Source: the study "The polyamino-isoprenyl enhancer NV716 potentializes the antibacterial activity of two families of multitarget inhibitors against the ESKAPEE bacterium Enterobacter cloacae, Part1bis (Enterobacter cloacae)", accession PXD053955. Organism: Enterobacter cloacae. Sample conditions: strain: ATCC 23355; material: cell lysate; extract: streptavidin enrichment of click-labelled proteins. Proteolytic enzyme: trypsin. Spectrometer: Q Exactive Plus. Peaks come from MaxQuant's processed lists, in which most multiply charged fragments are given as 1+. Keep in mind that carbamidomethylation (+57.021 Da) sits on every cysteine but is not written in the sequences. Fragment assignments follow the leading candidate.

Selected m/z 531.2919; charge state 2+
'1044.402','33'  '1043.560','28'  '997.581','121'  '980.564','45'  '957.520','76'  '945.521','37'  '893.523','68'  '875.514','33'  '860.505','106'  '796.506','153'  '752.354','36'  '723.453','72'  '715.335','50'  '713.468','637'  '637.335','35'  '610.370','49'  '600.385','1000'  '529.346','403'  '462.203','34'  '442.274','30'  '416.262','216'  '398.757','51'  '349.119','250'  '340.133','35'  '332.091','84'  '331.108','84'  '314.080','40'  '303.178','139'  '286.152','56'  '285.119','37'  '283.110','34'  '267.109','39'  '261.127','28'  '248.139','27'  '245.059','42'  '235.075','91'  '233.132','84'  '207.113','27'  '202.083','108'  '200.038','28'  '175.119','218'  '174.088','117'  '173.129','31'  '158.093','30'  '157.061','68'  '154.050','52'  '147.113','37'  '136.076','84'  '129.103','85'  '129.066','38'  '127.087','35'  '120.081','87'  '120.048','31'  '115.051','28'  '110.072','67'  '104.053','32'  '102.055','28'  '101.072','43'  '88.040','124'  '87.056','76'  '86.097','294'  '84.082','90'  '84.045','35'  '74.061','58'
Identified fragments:
175.119 y1 +R
303.178 y2 +Q
416.262 y3 +I
529.346 y4 +L
600.385 y5 +A
713.468 y6 +I
860.505 y7 +M[Oxidation]
202.083 b2 +NS
349.119 b3 +M[Oxidation]
462.203 b4 +I
158.093 y1-NH3
286.152 y2-NH3
796.506 y7-CH4SO
285.119 b3-CH4SO
331.108 b3-H2O
332.091 b3-NH3
87.056 a1
174.088 a2
233.132 internal M[Oxidation]I-CO
235.075 internal SM[Oxidation]
261.127 internal M[Oxidation]I
84.045 imm(Q-NH3)
86.097 imm(L/I)
101.072 imm(Q)
104.053 imm(M)
Top hit: NSM[Oxidation]IALIQR, confident
PTMs: oxidation on M3 | Molecular formula: C44H80N14O14S | Theoretical neutral mass: 1060.5699 Da | Precursor error: -0.6 ppm | Intensity explained: 69% | Bonds covered: 7 of 8 | Order not shown by the fragments: N1-S2